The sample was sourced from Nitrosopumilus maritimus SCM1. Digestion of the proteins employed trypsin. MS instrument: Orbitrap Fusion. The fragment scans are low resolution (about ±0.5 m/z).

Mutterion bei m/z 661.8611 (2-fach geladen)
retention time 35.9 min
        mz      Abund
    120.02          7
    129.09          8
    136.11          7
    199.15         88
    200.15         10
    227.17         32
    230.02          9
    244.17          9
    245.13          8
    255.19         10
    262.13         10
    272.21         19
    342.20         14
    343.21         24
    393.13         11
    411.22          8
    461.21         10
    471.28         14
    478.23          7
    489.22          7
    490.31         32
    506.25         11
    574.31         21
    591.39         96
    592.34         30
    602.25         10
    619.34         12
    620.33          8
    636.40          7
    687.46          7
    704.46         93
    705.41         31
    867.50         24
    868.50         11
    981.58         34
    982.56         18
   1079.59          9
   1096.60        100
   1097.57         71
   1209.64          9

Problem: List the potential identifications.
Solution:
1. LLDNYITFAPR (prob. 0.99)

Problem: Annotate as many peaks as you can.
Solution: 120.02: Imm-F, 136.11: Imm-Y, 199.15: a2, 227.17: b2, 255.19: y2-NH3, 272.21: y2, 342.20: b3, 343.21: y3, 490.31: y4, 574.31: y5-NH3, 591.39: y5, 592.34: y5 iso1, 602.25: b5-NH3, 619.34: b5, 687.46: y6-NH3, 704.46: y6, 705.41: y6 iso1, 867.50: y7, 868.50: y7 iso1, 981.58: y8, 982.56: y8 iso1, 1079.59: y9-NH3, 1096.60: y9, 1097.57: y9 iso1, 1209.64: y10

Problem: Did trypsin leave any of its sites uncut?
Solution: The peptide contains none.

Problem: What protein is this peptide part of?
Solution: Carbamoyltransferase (Nmar_0127, A9A1Q6), residues 76 to 86.

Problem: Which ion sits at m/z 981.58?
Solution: Ion: y8. m/z: 981.58. Corresponds to the last 8 residues (NYITFAPR), charge 1+.

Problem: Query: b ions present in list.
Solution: b2, b3 and b5.